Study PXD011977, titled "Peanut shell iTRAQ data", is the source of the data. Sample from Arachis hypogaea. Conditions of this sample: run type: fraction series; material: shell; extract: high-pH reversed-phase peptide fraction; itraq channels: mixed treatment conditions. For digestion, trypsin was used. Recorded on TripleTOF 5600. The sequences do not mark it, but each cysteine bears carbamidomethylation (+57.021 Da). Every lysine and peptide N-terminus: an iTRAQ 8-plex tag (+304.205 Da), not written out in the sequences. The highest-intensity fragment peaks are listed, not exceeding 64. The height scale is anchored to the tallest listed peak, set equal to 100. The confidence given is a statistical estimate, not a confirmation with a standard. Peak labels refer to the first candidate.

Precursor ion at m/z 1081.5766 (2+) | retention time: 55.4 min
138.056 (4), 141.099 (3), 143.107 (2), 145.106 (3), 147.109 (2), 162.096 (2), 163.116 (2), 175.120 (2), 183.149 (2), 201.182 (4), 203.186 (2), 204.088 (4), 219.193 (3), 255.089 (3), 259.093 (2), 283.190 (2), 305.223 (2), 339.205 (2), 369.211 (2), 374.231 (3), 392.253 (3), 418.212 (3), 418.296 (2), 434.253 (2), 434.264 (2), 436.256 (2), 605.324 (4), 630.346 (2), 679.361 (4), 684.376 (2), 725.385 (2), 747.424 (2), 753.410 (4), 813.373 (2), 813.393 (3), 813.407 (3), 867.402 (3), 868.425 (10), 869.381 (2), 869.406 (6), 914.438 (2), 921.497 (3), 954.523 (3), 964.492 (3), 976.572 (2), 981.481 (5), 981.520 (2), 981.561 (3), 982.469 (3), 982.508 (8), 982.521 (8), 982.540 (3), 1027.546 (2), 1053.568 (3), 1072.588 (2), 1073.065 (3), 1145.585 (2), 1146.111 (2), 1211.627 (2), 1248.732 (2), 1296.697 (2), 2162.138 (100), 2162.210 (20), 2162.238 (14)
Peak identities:
- y1, 175.12
- y3-NH3, 418.21
- y5, 679.36
- b4, 813.39
- b5, 914.44
- y7, 921.50
- precursor-NH3++, 1073.07
- precursor, 2162.14
Candidate peptides:
* SYEETLTILELMPYR, 90%
Modified residues: only the fixed ones
Elemental formula: C91[13C]7H156N21[15N]O30S
Theoretical neutral mass: 2161.1284 Da
Error: +4.8 ppm
Bond coverage: 5 of 14
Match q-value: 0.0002
Observed mass: 2161.139 Da